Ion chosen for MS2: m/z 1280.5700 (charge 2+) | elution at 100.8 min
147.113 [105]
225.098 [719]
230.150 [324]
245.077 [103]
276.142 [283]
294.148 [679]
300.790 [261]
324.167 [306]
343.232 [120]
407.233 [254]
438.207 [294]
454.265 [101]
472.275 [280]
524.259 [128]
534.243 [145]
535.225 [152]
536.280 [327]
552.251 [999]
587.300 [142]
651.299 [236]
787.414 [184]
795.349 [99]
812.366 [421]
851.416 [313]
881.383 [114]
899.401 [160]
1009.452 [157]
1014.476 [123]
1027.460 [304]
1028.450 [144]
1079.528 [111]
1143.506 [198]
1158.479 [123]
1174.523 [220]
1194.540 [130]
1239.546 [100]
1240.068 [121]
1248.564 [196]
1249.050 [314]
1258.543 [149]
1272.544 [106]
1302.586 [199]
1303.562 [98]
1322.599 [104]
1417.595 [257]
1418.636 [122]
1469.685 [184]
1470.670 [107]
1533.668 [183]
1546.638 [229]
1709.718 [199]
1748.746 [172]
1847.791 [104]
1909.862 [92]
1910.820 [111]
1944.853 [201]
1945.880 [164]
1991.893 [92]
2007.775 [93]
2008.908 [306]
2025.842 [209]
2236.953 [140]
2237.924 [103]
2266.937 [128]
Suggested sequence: HSVNNPYSQFQDEYSLDEIM[+15.9949]K - firm
PTMs: oxidation on M20
Chemical formula: C111H162N28O40S
Monoisotopic mass: 2559.1224 Da
Precursor mass error: +1.2 ppm
Explained intensity: 77%
Bonds covered: 17 of 20
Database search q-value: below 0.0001
Peak identities: y1 at 147.113 | y2 at 294.148 | y3 at 407.233 | y4 at 536.280 | y5 at 651.299 | y7 at 851.416 | y8 at 1014.476 | y9 at 1143.506 | y10 at 1258.543 | y12 at 1533.668 | y14 at 1748.746 | y16 at 2008.908 | y18 at 2236.953 | b2 at 225.098 | b3 at 324.167 | b4 at 438.207 | b5 at 552.251 | b7 at 812.366 | b8 at 899.401 | b9 at 1027.460 | b10 at 1174.523 | b11 at 1302.586 | b12 at 1417.595 | b13 at 1546.638 | b14 at 1709.718 | b16 at 1909.862 | y2-CH4SO at 230.150 | y3-CH4SO at 343.232 | y4-CH4SO at 472.275 | y5-CH4SO at 587.300 | y7-CH4SO at 787.414 | y9-CH4SO at 1079.528 | y11-CH4SO at 1322.599 | y12-CH4SO at 1469.685 | y16-NH3 at 1991.893 | b5-H2O at 534.243 | b5-NH3 at 535.225 | b7-NH3 at 795.349 | b8-H2O at 881.383 | b9-H2O at 1009.452 | a5 at 524.259 | p-CH4SO 2+ at 1248.564 | internal-DE at 245.077

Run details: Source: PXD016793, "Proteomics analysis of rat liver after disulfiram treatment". The sample originates from Rattus norvegicus. Sample conditions: strain: Sprague-Dawley; material: liver; treatment: none (standard diet alone); dose: 0 mg/kg body weight; medium: standard diet; time: 12 weeks. Protein cleavage by trypsin. Fragment spectra were generated by HCD and measured on Q Exactive.